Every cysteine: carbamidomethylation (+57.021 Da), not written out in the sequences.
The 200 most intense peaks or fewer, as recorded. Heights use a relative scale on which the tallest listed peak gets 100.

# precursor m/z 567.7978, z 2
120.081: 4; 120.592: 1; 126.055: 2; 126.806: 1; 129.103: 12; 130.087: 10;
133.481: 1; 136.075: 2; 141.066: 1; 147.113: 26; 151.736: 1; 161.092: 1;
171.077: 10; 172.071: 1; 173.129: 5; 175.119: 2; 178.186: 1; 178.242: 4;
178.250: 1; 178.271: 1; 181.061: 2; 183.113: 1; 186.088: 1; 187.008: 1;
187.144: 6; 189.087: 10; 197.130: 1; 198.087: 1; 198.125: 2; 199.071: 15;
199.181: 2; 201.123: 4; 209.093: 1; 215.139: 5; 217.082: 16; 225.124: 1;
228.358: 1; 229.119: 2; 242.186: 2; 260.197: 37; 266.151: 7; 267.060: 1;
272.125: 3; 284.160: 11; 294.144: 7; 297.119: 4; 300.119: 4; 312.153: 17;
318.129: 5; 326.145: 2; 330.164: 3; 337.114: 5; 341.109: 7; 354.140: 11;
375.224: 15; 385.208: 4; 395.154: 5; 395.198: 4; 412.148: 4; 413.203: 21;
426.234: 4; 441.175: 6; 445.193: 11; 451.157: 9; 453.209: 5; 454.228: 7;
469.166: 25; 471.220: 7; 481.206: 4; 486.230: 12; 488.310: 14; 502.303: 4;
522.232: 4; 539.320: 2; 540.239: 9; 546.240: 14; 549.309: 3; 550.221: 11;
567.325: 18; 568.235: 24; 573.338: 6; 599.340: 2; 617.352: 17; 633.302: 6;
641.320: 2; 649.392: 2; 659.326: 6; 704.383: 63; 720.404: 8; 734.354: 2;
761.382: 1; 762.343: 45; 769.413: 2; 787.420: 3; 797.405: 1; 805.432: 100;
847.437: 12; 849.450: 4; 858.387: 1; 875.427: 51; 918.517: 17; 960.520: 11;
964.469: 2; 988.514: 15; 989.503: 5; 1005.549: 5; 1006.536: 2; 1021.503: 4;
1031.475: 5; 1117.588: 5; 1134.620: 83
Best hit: ESITSEIDIK
Confidence: 0.99
Chemical formula: C48H83N11O20
Explained intensity: 46%
Backbone bonds with an ion: 9 of 9
Species: Trichoplusia ni
Identified fragments: 129.103 is y1-H2O+ | 130.087 is y1-NH3+ | 147.113 is y1+ | 173.129 is internal SI-CO | 183.113 is internal SI-H2O | 187.144 is internal IT-CO | 189.087 is a2+ | 197.130 is internal IT-H2O | 199.071 is b2-H2O+ | 201.123 is internal SI | 215.139 is internal IT | 217.082 is b2+ | 229.119 is internal ID | 242.186 is y2-H2O+ | 260.197 is y2+ | 300.119 is internal TSE-H2O | 312.153 is b3-H2O+ | 318.129 is internal TSE | 330.164 is b3+ | 375.224 is y3+ | 413.203 is b4-H2O+ | 445.193 is internal SEID | 488.310 is y4+ | 599.340 is y5-H2O+ | 617.352 is y5+ | 704.383 is y6+ | 787.420 is y7-H2O+ | 805.432 is y7+ | 918.517 is y8+ | 988.514 is y9-NH3+ | 1005.549 is y9+

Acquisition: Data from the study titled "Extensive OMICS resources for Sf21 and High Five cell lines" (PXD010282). Species listed for the study: Spodoptera frugiperda and Trichoplusia ni. Sample conditions: strain: High Five; material: cells; extract: tryptic peptides, high pH reversed-phase prefractionated; method: MaxQuant Andromeda peak list, HCD FTMS. Peptides were produced with trypsin as the protease. Fragment peaks have been charge-reduced to 1+ wherever their charge could be determined.